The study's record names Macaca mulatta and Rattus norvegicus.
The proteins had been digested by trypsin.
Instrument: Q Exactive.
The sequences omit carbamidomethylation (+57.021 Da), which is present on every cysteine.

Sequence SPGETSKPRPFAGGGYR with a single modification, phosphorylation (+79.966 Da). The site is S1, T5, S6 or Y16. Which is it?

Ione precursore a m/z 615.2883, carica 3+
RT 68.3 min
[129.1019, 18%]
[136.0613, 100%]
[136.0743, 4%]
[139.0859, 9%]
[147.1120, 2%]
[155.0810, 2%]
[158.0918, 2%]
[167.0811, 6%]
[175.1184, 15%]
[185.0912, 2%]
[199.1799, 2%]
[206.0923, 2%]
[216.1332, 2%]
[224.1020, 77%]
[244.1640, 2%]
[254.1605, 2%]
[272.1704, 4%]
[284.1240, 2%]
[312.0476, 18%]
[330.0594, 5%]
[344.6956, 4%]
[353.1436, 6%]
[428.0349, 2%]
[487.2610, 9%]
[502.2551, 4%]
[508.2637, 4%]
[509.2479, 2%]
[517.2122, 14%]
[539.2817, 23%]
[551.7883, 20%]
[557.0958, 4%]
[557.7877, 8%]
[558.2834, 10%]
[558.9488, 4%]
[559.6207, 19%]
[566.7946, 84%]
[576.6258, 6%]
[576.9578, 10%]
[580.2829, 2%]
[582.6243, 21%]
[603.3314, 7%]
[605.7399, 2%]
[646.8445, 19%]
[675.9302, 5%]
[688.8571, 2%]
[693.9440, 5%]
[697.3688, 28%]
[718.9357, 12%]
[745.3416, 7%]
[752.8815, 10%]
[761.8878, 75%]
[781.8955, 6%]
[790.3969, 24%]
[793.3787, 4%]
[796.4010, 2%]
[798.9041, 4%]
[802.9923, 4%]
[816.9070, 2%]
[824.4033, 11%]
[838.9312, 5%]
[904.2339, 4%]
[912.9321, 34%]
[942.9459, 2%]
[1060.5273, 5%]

ion(s): y(13)^2 at 697.3688, y(14)^2 at 761.8878 and y(15)^2 at 790.3969 | fits: S1 | does not fit: T5. The fragment evidence, y(13)^2 at 697.3688, y(14)^2 at 761.8878 and y(15)^2 at 790.3969, agrees with S1 but not with S6. On the basis of y(13)^2 at 697.3688, y(14)^2 at 761.8878 and y(15)^2 at 790.3969, the site that fits is S1, not Y16. Site assignment: S1 (S[Phospho]PGETSKPRPFAGGGYR).

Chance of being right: 99%
Labelled peaks:
136.0743	immonium Y
155.0810	int PG
158.0918	y(1)-NH3
167.0811	b(2)-H3PO4
175.1184	y(1)
216.1332	int SK
224.1020	b(3)-H3PO4
254.1605	int PR
284.1240	int PGE
353.1436	b(4)-H3PO4
508.2637	y(14)^3
509.2479	y(5)
539.2817	y(10)^2
559.6207	y(16)^3
580.2829	y(6)
582.6243	prec-H3PO4^3
603.3314	y(11)^2
646.8445	y(12)^2
688.8571	y(13)-NH3^2
697.3688	y(13)^2
752.8815	y(14)-H2O^2
761.8878	y(14)^2
790.3969	y(15)^2
824.4033	y(8)
838.9312	y(16)^2
1060.5273	y(10)-NH3